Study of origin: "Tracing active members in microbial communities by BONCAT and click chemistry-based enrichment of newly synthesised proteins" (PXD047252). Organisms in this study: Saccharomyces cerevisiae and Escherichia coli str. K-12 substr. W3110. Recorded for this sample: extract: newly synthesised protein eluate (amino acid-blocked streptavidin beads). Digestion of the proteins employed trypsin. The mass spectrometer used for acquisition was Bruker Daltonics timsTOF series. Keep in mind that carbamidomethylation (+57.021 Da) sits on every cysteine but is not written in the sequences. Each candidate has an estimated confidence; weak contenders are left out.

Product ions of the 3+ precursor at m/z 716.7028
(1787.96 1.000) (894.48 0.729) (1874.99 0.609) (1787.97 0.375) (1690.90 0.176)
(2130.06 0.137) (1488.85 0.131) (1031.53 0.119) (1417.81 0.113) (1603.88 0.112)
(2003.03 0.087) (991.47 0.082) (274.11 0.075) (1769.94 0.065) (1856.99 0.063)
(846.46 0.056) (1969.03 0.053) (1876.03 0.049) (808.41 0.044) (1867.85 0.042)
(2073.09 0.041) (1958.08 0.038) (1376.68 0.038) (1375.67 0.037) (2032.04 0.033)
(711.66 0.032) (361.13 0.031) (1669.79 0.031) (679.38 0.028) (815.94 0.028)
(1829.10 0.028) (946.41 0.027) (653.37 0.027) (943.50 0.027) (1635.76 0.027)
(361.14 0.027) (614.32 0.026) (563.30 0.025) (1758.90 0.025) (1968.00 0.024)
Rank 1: SGESPSDALLRGGIEYIEVR - fairly confident, 90%
Modifications: none | Formula: C92H150N26O33 | Monoisotopic mass: 2147.0859 Da | Explained intensity: 54% | Bonds covered: 8 of 19 | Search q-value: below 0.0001 | Protein match: Glutamate--cysteine ligase (gshA, Q8X900) | Protein positions: 311-330 | Protein's organism: Escherichia coli | Neutral mass: 2147.087 Da | Stretches of unproven order: S1-E3, L9-I14, Y16-R20
Assigned peaks: 274.11 = b3, 361.13 = b4, 679.38 = y5, 808.41 = y6, 894.48 = y16++, 1417.81 = y12, 1488.85 = y13, 1603.88 = y14, 1690.90 = y15, 1769.94 = y16-H2O, 1787.97 = y16, 1856.99 = y17-H2O, 1874.99 = y17